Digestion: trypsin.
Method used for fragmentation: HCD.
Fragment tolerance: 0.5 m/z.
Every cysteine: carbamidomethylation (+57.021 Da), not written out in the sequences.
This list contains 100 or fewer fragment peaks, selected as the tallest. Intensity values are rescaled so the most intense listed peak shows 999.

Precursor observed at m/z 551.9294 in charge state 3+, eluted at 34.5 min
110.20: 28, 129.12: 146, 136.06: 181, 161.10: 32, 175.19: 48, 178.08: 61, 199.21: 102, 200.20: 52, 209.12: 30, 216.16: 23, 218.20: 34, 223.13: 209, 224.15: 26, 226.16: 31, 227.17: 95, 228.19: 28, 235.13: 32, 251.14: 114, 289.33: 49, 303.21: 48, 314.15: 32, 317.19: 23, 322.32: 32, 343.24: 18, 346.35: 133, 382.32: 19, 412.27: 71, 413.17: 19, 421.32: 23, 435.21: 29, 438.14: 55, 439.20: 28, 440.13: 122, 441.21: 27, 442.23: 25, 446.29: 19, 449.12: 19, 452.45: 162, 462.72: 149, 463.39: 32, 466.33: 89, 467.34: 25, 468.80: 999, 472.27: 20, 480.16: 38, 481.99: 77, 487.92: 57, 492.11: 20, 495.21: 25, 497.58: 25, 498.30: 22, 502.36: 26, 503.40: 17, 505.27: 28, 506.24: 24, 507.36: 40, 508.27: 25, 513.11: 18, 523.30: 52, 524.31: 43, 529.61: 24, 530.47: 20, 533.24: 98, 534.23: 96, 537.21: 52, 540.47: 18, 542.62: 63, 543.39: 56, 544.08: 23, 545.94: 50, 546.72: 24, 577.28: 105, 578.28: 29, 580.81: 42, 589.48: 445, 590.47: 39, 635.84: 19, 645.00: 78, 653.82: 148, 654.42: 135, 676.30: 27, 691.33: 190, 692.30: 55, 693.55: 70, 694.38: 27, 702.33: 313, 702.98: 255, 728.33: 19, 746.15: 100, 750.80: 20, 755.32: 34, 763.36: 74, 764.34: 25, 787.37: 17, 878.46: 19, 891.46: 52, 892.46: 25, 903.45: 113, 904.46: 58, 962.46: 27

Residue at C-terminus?
Arginine [R].

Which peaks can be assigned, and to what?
[(175.19, "y1"), (303.21, "y2"), (440.13, "y3"), (577.28, "y4"), (962.46, "y8"), (589.48, "y10++"), (653.82, "y11++"), (702.33, "y12++"), (468.80, "y12+++"), (746.15, "y13++"), (251.14, "b2"), (223.13, "a2"), (110.20, "imm H"), (136.06, "imm Y"), (441.21, "y3 13C"), (578.28, "y4 13C")]

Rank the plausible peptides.
YSPESQAQSVHHQR
Confidence: 0.99

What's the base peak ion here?
What appears at m/z 468.80 is y12+++, namely the last 12 residues (PESQAQSVHHQR), charge 3+.